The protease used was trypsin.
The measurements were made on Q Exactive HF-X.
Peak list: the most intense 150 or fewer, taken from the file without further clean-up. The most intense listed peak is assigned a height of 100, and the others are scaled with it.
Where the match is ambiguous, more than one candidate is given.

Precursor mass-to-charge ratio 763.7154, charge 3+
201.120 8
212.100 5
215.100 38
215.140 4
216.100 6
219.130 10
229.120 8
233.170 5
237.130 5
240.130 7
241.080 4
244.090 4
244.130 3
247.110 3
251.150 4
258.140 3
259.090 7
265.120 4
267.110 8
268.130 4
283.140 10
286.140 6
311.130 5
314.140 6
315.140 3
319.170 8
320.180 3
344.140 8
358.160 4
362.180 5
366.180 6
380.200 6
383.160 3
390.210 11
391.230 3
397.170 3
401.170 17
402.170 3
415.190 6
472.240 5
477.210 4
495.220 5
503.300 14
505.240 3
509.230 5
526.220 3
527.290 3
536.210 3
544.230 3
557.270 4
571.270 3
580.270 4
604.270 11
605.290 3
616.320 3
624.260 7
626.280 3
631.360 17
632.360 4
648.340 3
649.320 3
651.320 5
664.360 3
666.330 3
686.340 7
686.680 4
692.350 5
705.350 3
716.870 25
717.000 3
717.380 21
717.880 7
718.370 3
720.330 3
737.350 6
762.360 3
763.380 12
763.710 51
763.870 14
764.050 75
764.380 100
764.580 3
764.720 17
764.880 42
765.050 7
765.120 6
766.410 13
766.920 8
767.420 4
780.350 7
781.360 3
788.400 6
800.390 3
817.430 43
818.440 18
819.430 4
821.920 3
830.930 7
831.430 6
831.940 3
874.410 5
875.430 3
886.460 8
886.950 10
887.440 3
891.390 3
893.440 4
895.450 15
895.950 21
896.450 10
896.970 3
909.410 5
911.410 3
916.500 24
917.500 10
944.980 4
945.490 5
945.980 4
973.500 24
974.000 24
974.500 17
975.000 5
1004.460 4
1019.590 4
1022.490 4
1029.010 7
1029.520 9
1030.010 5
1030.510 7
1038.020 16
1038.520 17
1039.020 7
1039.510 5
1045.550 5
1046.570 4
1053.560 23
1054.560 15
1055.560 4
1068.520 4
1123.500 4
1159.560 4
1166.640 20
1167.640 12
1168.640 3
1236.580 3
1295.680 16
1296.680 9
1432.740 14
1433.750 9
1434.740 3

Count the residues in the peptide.
It contains 20 residues.

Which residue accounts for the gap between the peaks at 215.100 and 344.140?
The interval measures 129.040 and matches glutamate (E), residue mass 129.043.

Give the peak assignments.
b2 215.100
internal-AGS 216.100
internal-VE 229.120
internal-EE-H2O 241.080
internal-LH 251.150
internal-EE 259.090
internal-HE 267.110
internal-VEG-H2O 268.130
internal-VEG 286.140
y3 319.170
b3 344.140
internal-VEE 358.160
internal-EVH 366.180
b4-H2O 383.160
y4 390.210
b4 401.170
b4+i 402.170
internal-EEVH 495.220
y5 503.300
y9^2 527.290
y6 631.360
y6+i 632.360
y11^2 648.340
y18^3 692.350
y12^2 716.870
precursor^3 763.710
precursor^3+i 764.050
precursor^3+2i 764.380
precursor^3+3i 764.720
y13^2 766.410
y7-NH3 800.390
y7 817.430
y7+i 818.440
y14-H2O^2 821.920
y14^2 830.930
y14^2+i 831.430
y15-H2O^2 886.460
y15-NH3^2 886.950
y15^2 895.450
y15^2+i 895.950
y15^2+2i 896.450
y8 916.500
y8+i 917.500
y16^2 944.980
y16^2+i 945.490
y17^2 973.500
y17^2+i 974.000
y17^2+2i 974.500
y17^2+3i 975.000
y18-H2O^2 1029.010
y18-H2O^2+i 1029.520
y18^2 1038.020
y18^2+i 1038.520
y18^2+2i 1039.020
y9 1053.560
y9+i 1054.560
y9+2i 1055.560
b10 1123.500
y10 1166.640
y10+i 1167.640
y10+2i 1168.640
b11 1236.580
y11 1295.680
y11+i 1296.680
y12 1432.740
y12+i 1433.750

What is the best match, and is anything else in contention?
DVEGVEEVHELHVWQLAGSR (very strong, 99%)